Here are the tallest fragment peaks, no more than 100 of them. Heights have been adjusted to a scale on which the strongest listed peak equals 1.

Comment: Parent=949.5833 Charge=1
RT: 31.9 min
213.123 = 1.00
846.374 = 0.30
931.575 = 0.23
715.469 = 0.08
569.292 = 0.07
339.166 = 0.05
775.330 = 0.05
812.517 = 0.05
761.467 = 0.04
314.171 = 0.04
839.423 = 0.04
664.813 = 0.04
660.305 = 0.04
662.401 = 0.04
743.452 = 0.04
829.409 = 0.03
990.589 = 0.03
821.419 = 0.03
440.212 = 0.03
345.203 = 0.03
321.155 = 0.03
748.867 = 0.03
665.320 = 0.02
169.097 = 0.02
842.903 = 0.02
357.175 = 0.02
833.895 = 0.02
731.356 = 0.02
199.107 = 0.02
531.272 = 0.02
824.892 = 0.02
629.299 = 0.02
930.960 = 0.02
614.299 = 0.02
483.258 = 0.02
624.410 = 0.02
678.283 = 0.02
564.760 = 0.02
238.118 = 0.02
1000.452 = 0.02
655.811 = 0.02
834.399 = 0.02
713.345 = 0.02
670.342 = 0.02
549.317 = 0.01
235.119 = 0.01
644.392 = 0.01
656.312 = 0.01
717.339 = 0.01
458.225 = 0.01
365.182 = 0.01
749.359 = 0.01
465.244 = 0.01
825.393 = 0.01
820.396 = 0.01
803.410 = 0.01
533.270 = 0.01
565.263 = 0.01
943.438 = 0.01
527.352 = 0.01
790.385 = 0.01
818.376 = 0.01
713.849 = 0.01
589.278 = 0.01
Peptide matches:
1. HPKSVIVGL [99%]
PTMs: none; Formula: C44H76N12O11; Cleavages seen: 5 of 8; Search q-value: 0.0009; Measured neutral mass: 948.576 Da
Annotation: {"235.119": "b2", "549.317": "b5", "644.392": "b6-18", "662.401": "b6", "715.469": "y7", "743.452": "b7-18", "761.467": "b7", "812.517": "y8", "931.575": "precursor-18"}

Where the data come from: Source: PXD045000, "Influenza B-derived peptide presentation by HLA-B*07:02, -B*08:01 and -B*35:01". The biological material was derived from Homo sapiens. The sample: strain: C1R.B*07:02; material: B-lymphoblastoid cells; genotype: transfected with HLA-B*07:02; treatment: uninfected; extract: HLA class I peptides immunopurified with W6/32 antibody; fraction: pool 8. Which protease was used? None; the peptides were measured undigested. Analysis was carried out on Q Exactive.